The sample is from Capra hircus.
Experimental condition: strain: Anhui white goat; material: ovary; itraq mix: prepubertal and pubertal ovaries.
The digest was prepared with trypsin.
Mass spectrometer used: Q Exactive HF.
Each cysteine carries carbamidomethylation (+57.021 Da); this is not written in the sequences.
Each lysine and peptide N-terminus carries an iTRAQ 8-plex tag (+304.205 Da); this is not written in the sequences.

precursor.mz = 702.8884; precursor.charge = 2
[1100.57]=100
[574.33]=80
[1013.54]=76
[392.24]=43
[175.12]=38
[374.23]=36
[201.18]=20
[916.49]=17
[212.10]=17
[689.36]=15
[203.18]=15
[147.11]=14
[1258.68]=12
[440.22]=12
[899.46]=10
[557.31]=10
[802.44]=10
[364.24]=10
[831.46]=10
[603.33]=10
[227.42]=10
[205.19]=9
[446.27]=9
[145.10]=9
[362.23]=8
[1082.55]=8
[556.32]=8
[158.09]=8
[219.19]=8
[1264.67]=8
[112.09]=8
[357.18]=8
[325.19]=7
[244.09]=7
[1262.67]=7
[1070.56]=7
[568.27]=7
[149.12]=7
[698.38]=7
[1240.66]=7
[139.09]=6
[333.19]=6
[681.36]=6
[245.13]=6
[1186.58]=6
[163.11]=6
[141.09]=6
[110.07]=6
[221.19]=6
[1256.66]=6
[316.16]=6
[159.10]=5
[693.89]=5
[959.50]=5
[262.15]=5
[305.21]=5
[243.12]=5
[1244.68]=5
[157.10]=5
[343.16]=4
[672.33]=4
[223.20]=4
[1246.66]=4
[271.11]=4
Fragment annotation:
mz,ion
175.12,y1 +R
262.15,y2 +S
333.19,y3 +A
446.27,y4 +L
574.33,y5 +Q
689.36,y6 +D
802.44,y7 +I
916.49,y8 +N
1013.54,y9 +P
392.24,b1 +S
831.46,b5
959.50,b6 +Q
158.09,y1-NH3
245.13,y2-NH3
316.16,y3-NH3
556.32,y5-H2O
557.31,y5-NH3
672.33,y6-NH3
899.46,y8-NH3
693.89,precursor-H2O^2
212.10,int(PN)
244.09,int(DQ)
325.19,int(PNI)
343.16,int(NID)
357.18,int(IDQ)
440.22,int(PNID)
568.27,int(PNIDQ)
681.36,int(PNIDQL)
112.09,Imm-R-NH3
Best candidate: SPNIDQLASR (confidence 99%)
PTMs: only the fixed ones
Calculated mass: 1403.7675 Da
Precursor mass error: -3.8 ppm
Explained intensity: 53%
Backbone bonds with an ion: 9 of 9
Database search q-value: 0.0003
Protein: Iduronate 2-sulfatase (IDS, A0A452E856)
Neutral mass: 1403.762 Da
Residues whose order the peaks leave open: none